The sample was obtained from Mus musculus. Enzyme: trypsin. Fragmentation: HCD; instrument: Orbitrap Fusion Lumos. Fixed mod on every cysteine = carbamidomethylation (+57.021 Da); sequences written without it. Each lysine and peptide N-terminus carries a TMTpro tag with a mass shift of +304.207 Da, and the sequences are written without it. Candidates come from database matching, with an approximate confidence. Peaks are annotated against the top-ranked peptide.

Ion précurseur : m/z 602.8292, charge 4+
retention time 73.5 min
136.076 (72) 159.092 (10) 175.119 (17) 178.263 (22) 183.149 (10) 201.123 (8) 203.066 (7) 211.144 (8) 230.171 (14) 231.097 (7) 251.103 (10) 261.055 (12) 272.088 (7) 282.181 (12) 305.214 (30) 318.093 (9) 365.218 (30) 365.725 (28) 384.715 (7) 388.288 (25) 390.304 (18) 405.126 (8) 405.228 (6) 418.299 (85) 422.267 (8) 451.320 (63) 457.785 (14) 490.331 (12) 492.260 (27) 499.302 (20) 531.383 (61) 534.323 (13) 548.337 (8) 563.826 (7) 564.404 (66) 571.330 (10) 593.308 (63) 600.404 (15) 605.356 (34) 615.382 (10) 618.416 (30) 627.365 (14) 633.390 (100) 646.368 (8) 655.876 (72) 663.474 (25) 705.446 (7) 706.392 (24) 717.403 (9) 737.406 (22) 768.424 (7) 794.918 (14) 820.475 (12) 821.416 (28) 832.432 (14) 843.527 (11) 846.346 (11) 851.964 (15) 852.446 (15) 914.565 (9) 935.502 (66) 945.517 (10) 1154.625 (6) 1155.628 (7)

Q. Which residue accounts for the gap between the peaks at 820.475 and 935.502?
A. The gap equals 115.027 and corresponds to aspartate (D), which has a residue mass of 115.027.

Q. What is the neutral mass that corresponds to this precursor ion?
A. With 1.00728 as the proton mass, (m/z − 1.00728) × 4 = 2407.288 Da.

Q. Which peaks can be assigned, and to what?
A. y1 +R (175.119), y3 +VM (405.228), y4 +S (492.260), y5 +T (593.308), y6 +L (706.392), y7 +D (821.416), y8 2+ +K (627.365), y9 2+ +G (655.876), y10 2+ +Y (737.406), y11 2+ +D (794.918), b1 +I (418.299), b2 +L (531.383), b3 +S (618.416), b4 +S (705.446), b5 +D (820.475), b6 +D (935.502), b10 2+ (851.964), b3-H2O (600.404), a1 (390.304), internal LS (201.123), internal SD (203.066), internal SDD (318.093), internal SSDD (405.126), internal GK (490.331), internal KD (548.337), internal GKD (605.356), internal DYGK (768.424), imm(Y) (136.076), whole tag (305.214)

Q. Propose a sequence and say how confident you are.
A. ILSSDDYGKDLTSVMR
Probability: 99%
Alternatives: none in contention